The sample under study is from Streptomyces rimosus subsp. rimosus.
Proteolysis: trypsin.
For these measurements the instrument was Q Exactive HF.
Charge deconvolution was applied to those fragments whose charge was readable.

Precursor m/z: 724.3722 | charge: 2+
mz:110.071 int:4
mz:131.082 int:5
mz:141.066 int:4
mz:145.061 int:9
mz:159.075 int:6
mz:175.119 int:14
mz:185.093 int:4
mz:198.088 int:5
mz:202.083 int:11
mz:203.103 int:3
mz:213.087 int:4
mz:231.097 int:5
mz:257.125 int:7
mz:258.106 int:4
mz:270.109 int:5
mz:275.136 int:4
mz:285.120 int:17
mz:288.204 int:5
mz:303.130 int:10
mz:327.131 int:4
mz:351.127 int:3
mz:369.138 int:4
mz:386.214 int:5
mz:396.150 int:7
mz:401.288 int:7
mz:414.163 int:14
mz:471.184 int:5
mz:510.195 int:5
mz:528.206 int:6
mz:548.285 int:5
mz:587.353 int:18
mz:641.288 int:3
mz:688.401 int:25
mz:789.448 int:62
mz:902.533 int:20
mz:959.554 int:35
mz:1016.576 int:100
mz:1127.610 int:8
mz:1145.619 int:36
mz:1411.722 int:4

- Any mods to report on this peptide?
  Nope.

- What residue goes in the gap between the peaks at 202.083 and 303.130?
  Between the peaks lies a gap of 101.047, matching threonine (T), for which the residue mass is 101.048.

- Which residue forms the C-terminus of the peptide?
  Arginine, written R.

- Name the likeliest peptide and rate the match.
  SGGTEGGLTTGELLR
Estimated probability: 0.99

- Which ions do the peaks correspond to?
    131.082 int GT-CO
  141.066 int GT-H2O
  145.061 b2
  159.075 int GT
  175.119 y1
  185.093 int TT-H2O
  202.083 b3
  203.103 int TT
  213.087 int TE-H2O
  231.097 int TE
  275.136 a4
  285.120 b4-H2O
  288.204 y2
  303.130 b4
  401.288 y3
  414.163 b5-H2O
  471.184 b6-H2O
  528.206 b7-H2O
  587.353 y5
  641.288 b8-H2O
  688.401 y6
  789.448 y7
  902.533 y8
  959.554 y9
  1016.576 y10
  1127.610 y11-H2O
  1145.619 y11

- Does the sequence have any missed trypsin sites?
  No.